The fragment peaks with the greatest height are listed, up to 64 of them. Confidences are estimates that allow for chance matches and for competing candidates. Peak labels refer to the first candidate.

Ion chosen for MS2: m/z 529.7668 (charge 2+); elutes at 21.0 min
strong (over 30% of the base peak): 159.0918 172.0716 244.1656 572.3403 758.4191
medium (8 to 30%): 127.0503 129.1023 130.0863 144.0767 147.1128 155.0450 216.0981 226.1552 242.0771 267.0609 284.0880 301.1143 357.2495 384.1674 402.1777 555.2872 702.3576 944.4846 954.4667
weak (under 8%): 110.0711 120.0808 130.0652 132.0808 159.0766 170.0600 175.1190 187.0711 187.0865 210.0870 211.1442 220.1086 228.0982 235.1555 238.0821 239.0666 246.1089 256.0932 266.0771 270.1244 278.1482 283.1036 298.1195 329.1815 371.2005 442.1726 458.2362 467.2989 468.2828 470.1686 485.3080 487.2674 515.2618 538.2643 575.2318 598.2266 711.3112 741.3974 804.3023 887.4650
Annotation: 147.1128 y(1) +K, 244.1656 y(2) +P, 357.2495 y(3) +L, 485.3080 y(4) +Q, 572.3403 y(5) +S, 758.4191 y(6) +W, 887.4650 y(7) +E, 944.4846 y(8) +G, 172.0716 b(2) +NG, 301.1143 b(3) +E, 129.1023 y(1)-H2O, 130.0863 y(1)-NH3, 226.1552 y(2)-H2O, 467.2989 y(4)-H2O, 468.2828 y(4)-NH3, 741.3974 y(6)-NH3, 371.2005 y(6)-NH3 2+, 155.0450 b(2)-NH3, 283.1036 b(3)-H2O, 284.0880 b(3)-NH3, 470.1686 b(4)-NH3, 144.0767 a(2), 159.0766 int. GE-CO, 187.0711 int. GE, 211.1442 int. LP, 216.0981 int. SQ, 329.1815 int. SQL, 384.1674 int. WSQ-H2O, 402.1777 int. WSQ, 515.2618 int. WSQL, 159.0918 Imm-W
Sequence: NGEWSQLPK, probability 99%
Modified residues: none
Formula: C47H71N13O15
Calculated mass: 1057.5193 Da
Precursor error: -0.2 ppm
Share of listed intensity explained: 74%
Order not fixed by the main ion series: none

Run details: Digestion: trypsin. The instrument in this experiment was Q Exactive.